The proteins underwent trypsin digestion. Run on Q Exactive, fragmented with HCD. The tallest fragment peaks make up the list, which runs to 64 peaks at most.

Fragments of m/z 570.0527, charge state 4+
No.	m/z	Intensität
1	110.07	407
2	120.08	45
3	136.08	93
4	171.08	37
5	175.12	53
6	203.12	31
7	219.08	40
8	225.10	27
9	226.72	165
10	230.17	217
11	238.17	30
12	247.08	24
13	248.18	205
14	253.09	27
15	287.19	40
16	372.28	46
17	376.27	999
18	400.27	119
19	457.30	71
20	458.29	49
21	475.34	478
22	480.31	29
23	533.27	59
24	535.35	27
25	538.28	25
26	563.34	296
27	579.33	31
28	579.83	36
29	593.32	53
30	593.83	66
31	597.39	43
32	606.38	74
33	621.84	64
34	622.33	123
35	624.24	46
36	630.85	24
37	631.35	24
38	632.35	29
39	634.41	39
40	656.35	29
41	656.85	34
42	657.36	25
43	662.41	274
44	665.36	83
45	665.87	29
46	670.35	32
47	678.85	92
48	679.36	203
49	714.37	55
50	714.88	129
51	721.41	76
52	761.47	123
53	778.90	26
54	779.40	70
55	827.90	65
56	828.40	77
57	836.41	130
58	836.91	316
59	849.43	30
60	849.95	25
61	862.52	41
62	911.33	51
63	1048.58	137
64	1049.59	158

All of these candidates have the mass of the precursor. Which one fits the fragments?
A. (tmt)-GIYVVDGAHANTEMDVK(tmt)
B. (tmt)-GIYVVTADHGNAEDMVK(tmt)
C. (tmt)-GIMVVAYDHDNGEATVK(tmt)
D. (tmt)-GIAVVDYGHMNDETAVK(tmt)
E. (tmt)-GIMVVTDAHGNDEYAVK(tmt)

B, that is, (tmt)-GIYVVTADHGNAEDMVK(tmt).

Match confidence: near certain, 99%
Assigned peaks:
ion	m/z
y1	376.27
y2	475.34
H immonium	110.07
b3	563.34
b4	662.41
cleaved tag	230.17
b8+i	1049.59
b8	1048.58
b14(2+)	836.41
b5	761.47
b2	400.27
Y immonium	136.08
b11(2+)	678.85
b14-NH3(2+)+i	828.40
y4	721.41
y3	606.38
b9(2+)+i	593.83
b14-NH3(2+)	827.90
b10(2+)	621.84
b12(2+)	714.37
b9(2+)	593.32
a2	372.28
b6	862.52
internal DM-CO	219.08
b1	287.19
a4	634.41
b11-NH3(2+)	670.35
y2(2+)	238.17
internal DH-CO	225.10
internal DH	253.09
a3	535.35
b13(2+)	778.90
internal DM	247.08